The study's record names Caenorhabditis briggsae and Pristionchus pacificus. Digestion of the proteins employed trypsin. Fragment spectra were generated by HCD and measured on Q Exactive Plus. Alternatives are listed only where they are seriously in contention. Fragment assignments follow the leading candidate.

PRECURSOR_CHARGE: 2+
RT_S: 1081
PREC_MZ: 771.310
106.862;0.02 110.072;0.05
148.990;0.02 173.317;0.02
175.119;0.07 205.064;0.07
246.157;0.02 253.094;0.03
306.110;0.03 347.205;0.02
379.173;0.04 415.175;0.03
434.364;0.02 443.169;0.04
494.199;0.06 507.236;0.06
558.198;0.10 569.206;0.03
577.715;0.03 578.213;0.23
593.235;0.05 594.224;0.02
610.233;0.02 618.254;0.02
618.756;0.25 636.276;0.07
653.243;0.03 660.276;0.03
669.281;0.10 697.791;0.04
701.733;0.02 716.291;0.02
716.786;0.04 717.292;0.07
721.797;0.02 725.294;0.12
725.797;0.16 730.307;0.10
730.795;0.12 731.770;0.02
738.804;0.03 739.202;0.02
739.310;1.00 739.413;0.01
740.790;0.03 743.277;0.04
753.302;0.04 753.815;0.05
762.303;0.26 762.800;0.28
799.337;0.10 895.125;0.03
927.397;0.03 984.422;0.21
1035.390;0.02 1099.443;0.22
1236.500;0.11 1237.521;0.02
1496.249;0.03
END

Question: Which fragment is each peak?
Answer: 110.072 (imm H); 175.119 (y1); 205.064 (b2); 246.157 (y2); 253.094 (internal HD); 306.110 (b3); 347.205 (y3); 379.173 (b4-CH4SO); 415.175 (a4); 443.169 (b4); 494.199 (b5-CH4SO); 507.236 (y4); 558.198 (b5); 610.233 (y10-NH3²⁺); 618.756 (y10²⁺); 636.276 (y5); 660.276 (y11-H2O²⁺); 669.281 (y11²⁺); 697.791 (y12²⁺); 739.310 (precursor-CH4SO²⁺); 743.277 (b7); 762.303 (precursor-H2O²⁺); 762.800 (precursor-NH3²⁺); 799.337 (y6); 927.397 (y7); 984.422 (y8); 1035.390 (b9); 1099.443 (y9); 1236.500 (y10)

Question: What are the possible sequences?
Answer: M(+15.99)GTHDGQYEC(+57.02)TAR, probability 99%

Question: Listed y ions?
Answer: y1, y2, y3, y4, y5, y6, y7, y8, y9, y10, y11 and y12.

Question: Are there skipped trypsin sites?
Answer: Count: 0.

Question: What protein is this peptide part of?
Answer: Basement membrane-specific heparan sulfate proteoglycan core protein (WBGene00099475, A0A8R1YA67, Pristionchus pacificus), residues 2216 to 2228.